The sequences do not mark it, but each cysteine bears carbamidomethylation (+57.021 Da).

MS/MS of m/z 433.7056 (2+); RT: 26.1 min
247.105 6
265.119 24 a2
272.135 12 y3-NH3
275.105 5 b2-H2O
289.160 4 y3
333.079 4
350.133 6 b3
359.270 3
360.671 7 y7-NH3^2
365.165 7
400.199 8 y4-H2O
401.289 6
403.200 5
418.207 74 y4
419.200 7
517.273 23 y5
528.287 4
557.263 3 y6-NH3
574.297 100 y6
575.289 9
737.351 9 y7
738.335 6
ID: EYGVEGGR (99%)
Formula: C36H55N11O14
Monoisotopic mass: 865.3930 Da
Error: +4.2 ppm
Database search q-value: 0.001
Measured neutral mass: 865.397 Da
Peptide ends: one end was not made by the enzyme
Order not shown by the fragments: G6-R8

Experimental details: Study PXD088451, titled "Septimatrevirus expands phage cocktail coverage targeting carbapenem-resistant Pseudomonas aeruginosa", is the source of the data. Protease: trypsin. MS used: timsTOF HT.